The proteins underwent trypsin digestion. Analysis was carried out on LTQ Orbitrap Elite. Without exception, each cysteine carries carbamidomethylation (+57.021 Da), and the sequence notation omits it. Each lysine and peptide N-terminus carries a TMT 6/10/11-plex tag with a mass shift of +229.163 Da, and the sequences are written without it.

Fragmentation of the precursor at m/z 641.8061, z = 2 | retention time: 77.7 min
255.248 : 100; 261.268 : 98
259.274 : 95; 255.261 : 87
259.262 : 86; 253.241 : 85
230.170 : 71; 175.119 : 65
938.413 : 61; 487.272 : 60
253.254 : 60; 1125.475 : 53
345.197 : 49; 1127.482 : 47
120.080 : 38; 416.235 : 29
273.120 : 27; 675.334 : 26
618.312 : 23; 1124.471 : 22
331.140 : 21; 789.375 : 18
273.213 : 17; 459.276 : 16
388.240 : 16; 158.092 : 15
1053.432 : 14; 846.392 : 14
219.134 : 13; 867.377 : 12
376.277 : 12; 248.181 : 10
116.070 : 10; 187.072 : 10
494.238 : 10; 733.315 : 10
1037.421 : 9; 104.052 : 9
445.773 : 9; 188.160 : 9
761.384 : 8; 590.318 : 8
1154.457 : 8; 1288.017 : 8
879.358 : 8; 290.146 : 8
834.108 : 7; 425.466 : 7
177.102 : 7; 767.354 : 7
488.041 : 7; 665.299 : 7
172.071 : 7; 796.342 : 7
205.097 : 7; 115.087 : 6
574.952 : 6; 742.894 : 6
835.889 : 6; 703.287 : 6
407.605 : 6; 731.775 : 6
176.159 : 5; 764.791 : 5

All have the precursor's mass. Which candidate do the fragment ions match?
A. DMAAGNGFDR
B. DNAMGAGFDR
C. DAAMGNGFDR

C fits best.

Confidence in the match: 0.99
Identified fragments: 104.052 (imm. M), 120.080 (imm. F), 158.092 (y1-NH3), 175.119 (y1), 230.170 (tag ion), 273.120 (y2-NH3), 290.146 (y2), 345.197 (b1), 388.240 (a2), 416.235 (b2), 459.276 (a3), 487.272 (b3), 494.238 (y4), 590.318 (a4), 618.312 (b4), 665.299 (y6), 675.334 (b5), 761.384 (a6), 789.375 (b6), 796.342 (y7), 846.392 (b7), 867.377 (y8), 938.413 (y9)